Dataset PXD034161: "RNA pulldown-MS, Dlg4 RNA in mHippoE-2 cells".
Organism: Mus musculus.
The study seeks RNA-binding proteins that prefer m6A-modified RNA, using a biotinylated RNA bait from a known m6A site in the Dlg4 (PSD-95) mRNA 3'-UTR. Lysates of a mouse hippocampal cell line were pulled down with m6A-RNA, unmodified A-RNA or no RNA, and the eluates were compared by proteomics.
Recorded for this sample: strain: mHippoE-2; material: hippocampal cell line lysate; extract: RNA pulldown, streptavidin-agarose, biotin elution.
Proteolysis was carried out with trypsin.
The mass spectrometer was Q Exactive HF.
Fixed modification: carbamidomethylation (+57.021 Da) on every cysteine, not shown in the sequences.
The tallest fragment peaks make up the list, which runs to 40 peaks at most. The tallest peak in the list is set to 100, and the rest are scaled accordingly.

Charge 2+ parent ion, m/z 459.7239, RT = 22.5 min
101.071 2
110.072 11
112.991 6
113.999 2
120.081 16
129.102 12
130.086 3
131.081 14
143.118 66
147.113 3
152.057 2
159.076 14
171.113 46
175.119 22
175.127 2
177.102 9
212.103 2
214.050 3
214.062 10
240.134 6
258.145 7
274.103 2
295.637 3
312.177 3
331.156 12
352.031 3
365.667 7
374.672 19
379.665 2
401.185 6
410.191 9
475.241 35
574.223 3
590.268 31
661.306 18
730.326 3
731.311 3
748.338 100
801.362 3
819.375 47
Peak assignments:
m/z 175.119: y(1)
m/z 312.177: y(2)
m/z 475.241: y(3)
m/z 590.268: y(4)
m/z 295.637: y(4) 2+
m/z 661.306: y(5)
m/z 331.156: y(5) 2+
m/z 748.338: y(6)
m/z 374.672: y(6) 2+
m/z 819.375: y(7)
m/z 410.191: y(7) 2+
m/z 171.113: b(2)
m/z 258.145: b(3)
m/z 730.326: y(6)-H2O
m/z 731.311: y(6)-NH3
m/z 365.667: y(6)-H2O 2+
m/z 801.362: y(7)-H2O
m/z 401.185: y(7)-H2O 2+
m/z 240.134: b(3)-H2O
m/z 143.118: a(2)
m/z 131.081: int. AS-CO
m/z 159.076: int. AS
m/z 274.103: int. SAD
m/z 110.072: imm(H)
Matches:
1. VASADYHR, 0.99
Precursor error: -2.5 ppm; Intensity explained: 86%; Bonds covered: 7 of 7; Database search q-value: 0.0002; Taxon: Mus musculus; Measured neutral mass: 917.433 Da; Order not shown by the fragments: none